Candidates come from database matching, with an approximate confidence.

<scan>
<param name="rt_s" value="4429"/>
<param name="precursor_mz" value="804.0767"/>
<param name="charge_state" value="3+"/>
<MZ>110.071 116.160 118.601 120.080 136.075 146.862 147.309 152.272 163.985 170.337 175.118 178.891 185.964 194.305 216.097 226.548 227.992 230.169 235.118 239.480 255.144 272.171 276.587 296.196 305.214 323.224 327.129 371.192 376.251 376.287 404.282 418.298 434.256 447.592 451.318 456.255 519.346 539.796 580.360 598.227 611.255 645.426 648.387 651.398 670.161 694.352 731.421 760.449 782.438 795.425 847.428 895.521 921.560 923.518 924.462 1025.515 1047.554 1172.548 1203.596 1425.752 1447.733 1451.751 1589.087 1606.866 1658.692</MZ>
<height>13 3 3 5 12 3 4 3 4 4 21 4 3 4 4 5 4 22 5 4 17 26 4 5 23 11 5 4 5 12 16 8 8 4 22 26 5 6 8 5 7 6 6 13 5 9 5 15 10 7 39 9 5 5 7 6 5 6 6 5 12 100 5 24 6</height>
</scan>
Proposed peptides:
1. (tmtpro)-LTEM(ox)ETM(ox)QSQLMAEK(tmtpro): 99%
PTMs: a TMTpro tag on the N-terminus, oxidation on M4, oxidation on M7 and a TMTpro tag on K15 | Chemical formula: C88[13C]14H174N20[15N]4O35S3 | Theoretical neutral mass: 2409.2087 Da | Precursor error: -0.2 ppm | Matched intensity: 20% | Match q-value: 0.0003 | Taxon: Mus musculus | Neutral mass: 2409.208 Da
Peak annotations:
- y1, 451.318
- y2, 580.360
- y3, 651.398
- y4, 782.438
- y5, 895.521
- b1, 418.298
- b2, 519.346
- b3, 648.387
- b4, 795.425
- b5, 924.462
- b6, 1025.515
- b7, 1172.548
- b4-CH4SO, 731.421
- intact tag, 305.214
Another precursor seems to contribute: (tmtpro)-VAVADYVEPSPR, charge 2, m/z 803.94; its peaks: y1 175.118, y2 272.171, y4 456.255, b4 645.426, b5 760.449, y7 847.428, b6 923.518, y11 1203.596

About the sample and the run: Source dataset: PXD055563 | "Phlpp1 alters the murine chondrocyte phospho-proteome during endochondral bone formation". The sample originates from Mus musculus. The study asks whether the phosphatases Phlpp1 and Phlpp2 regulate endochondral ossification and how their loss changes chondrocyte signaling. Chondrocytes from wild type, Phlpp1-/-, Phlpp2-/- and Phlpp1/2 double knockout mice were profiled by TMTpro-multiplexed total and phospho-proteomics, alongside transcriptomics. Conditions of this sample: material: chondrocytes; extract: total protein (unenriched); fraction: 10. Proteins were digested with trypsin. Mass spectrometer used: Orbitrap Fusion Lumos.